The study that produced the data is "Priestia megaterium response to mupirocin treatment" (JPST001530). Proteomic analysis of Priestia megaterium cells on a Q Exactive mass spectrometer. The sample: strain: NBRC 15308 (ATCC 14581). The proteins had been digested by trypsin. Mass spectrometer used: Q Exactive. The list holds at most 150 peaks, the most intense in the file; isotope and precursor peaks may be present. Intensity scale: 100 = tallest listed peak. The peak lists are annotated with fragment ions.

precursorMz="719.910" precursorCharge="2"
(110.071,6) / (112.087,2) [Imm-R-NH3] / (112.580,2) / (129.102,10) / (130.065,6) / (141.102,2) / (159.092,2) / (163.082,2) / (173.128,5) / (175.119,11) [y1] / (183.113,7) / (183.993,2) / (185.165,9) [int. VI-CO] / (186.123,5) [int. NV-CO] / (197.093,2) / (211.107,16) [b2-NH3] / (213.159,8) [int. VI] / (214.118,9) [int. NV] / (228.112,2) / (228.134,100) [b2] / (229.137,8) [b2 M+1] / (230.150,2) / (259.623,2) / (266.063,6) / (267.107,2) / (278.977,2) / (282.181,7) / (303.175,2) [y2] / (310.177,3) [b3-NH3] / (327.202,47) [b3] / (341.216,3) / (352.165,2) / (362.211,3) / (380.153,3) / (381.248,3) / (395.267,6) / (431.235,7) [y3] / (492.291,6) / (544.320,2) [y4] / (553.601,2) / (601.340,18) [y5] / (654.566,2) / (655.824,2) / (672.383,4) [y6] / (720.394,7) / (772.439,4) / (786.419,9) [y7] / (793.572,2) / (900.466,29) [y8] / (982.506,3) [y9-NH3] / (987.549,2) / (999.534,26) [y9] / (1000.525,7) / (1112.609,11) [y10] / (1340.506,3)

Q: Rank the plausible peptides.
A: LNVIVNNAGIQQR (near certain)

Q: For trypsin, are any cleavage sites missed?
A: No, none.

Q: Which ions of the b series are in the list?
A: b2 and b3.